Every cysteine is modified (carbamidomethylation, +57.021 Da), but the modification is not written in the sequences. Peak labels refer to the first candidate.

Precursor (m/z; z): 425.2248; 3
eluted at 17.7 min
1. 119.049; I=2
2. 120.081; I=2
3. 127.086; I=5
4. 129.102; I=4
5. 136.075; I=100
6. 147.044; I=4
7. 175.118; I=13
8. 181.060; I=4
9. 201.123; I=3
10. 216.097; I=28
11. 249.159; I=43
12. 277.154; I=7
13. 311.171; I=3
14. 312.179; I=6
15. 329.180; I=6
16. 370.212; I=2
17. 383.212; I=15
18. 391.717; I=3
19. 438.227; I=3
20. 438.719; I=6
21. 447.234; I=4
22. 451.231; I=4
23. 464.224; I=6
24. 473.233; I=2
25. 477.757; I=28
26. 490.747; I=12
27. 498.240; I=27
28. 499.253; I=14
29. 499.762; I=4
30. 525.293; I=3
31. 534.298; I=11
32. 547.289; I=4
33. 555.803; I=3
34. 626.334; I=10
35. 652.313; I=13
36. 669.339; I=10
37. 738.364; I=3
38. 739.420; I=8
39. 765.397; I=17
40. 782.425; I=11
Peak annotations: y1 +R at 175.118; y2 +H at 312.179; y5 +LDE at 669.339; y6 +L at 782.425; y6²⁺ at 391.717; y5-NH3 at 652.313; y6-NH3 at 765.397; y7-H2O²⁺ at 447.234; b8-NH3²⁺ at 473.233; immonium Y at 136.075
First choice: KYAELLDEHR
Estimated confidence: moderate
Other contenders: none found

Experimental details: The sample was prepared from Homo sapiens. Experimental condition: material: colon biopsy tissue; clinical group: severe ulcerative colitis; treatment: none (no infliximab history). Proteolysis was carried out with trypsin. The measurements used Orbitrap Exploris 480 as the mass spectrometer and HCD for fragmentation.